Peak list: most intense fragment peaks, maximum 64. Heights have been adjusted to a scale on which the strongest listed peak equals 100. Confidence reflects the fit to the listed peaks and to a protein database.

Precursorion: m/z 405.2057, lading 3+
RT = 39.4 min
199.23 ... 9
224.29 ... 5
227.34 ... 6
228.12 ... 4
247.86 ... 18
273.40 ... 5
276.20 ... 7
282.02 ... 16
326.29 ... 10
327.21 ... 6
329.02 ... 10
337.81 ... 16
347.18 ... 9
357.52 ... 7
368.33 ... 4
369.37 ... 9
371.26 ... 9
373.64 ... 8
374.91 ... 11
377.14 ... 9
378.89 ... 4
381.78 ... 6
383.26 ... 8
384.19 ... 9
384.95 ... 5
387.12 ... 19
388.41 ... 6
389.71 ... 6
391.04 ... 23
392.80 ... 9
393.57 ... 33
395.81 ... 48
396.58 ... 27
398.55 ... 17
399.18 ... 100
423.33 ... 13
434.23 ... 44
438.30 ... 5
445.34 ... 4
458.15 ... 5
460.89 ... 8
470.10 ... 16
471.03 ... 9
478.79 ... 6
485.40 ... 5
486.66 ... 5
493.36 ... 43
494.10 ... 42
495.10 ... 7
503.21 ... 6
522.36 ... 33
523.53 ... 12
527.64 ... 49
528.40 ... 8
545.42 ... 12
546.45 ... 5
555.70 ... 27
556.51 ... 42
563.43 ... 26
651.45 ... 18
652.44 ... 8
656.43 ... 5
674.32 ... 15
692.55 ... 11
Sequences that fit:
1. KFFVEESAEK, 99%
Mods: none
Calculated mass: 1212.6027 Da
Bond coverage: 5 of 9
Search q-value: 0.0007
From protein: RE1-silencing transcription factor (REST, Q13127)
Taxon: Homo sapiens
Observed mass: 1212.595 Da
Residues the ladder does not order: K1-F3, A8-K10
Annotated peaks: b5++ = 326.29; y3 = 347.18; b6++ = 391.04; b3 = 423.33; y4 = 434.23; b8-H2O++ or y8-H2O++ = 460.89; y8++ or b8++ = 470.10; b4 = 522.36; b4 13C = 523.53; y5 = 563.43; b5 = 651.45; b5 13C = 652.44; y6 = 692.55

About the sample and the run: Sample source (organism): Homo sapiens. Cleavage enzyme: trypsin. Instrument and fragmentation method: LTQ Orbitrap Velos, CID. Fragment tolerance: 0.5 m/z.